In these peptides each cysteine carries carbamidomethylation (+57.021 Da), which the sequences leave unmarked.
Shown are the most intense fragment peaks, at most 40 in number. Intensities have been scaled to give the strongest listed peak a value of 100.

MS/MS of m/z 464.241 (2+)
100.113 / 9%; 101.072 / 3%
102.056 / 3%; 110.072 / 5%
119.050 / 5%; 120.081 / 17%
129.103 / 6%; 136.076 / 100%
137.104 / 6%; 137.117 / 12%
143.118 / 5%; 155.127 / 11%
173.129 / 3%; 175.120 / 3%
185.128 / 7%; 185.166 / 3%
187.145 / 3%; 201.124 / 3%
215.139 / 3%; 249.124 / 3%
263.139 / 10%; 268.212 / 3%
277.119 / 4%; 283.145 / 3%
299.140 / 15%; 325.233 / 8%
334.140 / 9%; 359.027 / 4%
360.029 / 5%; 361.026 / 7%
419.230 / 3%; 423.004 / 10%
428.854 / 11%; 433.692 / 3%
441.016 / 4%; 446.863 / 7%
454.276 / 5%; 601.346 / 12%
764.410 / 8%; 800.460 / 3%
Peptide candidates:
1) YYFEGIK[Label:13C(6)15N(2)] 99%
Elemental formula: C40[13C]6H62N6[15N]2O12 | Bonds covered: 6 of 6 | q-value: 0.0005
Ions assigned: 155.127 [y1]; 268.212 [y2]; 325.233 [y3]; 454.276 [y4]; 601.346 [y5]; 764.410 [y6]; 137.117 [y1-18]; 299.140 [a2]; 249.124 [internal-FE-28]; 277.119 [internal-FE]; 334.140 [internal-FEG]; 102.056 [imm(E)]; 120.081 [imm(F)]; 136.076 [imm(Y)]

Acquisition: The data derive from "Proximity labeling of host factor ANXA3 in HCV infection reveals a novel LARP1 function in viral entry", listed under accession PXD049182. The sample: organism: Homo sapiens; hepatitis C virus; strain: Huh7.5; material: cell lysate streptavidin pull-down; extract: biotinylated proteins, streptavidin enrichment, in-gel trypsin digest. Proteins were proteolysed with trypsin. Acquisition: HCD on Q Exactive.